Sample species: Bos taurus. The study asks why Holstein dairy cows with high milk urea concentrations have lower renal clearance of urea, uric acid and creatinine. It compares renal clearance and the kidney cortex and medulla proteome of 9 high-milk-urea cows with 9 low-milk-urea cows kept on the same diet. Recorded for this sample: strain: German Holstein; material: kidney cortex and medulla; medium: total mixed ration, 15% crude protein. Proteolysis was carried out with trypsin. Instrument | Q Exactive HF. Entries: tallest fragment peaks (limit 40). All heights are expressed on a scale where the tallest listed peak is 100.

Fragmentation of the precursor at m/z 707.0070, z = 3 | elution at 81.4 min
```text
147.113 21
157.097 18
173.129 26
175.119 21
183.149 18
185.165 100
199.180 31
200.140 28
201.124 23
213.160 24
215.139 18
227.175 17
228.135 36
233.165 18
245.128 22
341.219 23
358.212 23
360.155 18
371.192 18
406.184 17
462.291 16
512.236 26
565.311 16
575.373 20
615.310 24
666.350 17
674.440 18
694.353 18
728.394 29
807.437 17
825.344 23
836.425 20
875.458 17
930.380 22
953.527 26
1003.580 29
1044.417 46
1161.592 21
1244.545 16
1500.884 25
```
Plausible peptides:
* VGVDPFLFSINSW[+15.9949]ESYDK (leaning)
Peak assignments:
```text
147.113 21 "y1"
157.097 18 "b2"
173.129 26 "none"
175.119 21 "none"
183.149 18 "none"
185.165 100 "none"
199.180 31 "none"
200.140 28 "none"
201.124 23 "none"
213.160 24 "none"
215.139 18 "none"
227.175 17 "none"
228.135 36 "none"
233.165 18 "none"
245.128 22 "none"
341.219 23 "none"
358.212 23 "int PFL"
360.155 18 "int DPF"
371.192 18 "b4"
406.184 17 "none"
462.291 16 "none"
512.236 26 "y4"
565.311 16 "none"
575.373 20 "none"
615.310 24 "b6"
666.350 17 "none"
674.440 18 "none"
694.353 18 "none"
728.394 29 "b7"
807.437 17 "none"
825.344 23 "y6-H2O"
836.425 20 "none"
875.458 17 "b8"
930.380 22 "y7"
953.527 26 "none"
1003.580 29 "none"
1044.417 46 "y8"
1161.592 21 "none"
1244.545 16 "y10"
1500.884 25 "none"
```